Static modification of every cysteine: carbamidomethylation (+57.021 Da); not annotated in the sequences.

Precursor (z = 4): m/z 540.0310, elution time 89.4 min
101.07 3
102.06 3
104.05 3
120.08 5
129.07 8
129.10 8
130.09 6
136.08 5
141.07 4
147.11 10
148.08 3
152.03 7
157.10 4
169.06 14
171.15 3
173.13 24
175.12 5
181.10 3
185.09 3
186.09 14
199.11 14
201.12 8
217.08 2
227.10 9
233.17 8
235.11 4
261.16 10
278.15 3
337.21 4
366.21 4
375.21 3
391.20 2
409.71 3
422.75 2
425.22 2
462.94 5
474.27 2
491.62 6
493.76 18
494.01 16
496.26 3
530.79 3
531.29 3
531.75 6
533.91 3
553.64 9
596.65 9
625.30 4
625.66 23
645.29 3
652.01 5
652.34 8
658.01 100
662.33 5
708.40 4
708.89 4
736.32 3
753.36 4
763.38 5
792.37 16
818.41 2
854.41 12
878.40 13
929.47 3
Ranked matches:
1. GQPSEGESRNVLTESARIAR, probable, 90%
Formula: C87H149N31O33; Monoisotopic mass: 2156.0934 Da; Precursor error: +0.7 ppm; Share of listed intensity explained: 44%; Bond coverage: 7 of 19; Observed mass: 2156.095 Da
Peak labels:
- Q immonium, 101.07
- E immonium, 102.06
- b2-NH3, 169.06
- y1, 175.12
- b2, 186.09
- y6²⁺, 337.21
- y13³⁺, 491.62
- y18⁴⁺, 493.76
- y18⁴⁺ 13C, 494.01
- y15³⁺, 553.64
- y16³⁺, 596.65
- y17³⁺, 625.66
- y18³⁺, 658.01
- y17-NH3²⁺, 929.47

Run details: Species sampled: Homo sapiens. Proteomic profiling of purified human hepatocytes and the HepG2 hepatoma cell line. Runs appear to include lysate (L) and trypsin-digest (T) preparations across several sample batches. Conditions of this sample: method: Q Exactive, LC-MS/MS. Protease used: trypsin. The experiment used HCD for fragmentation.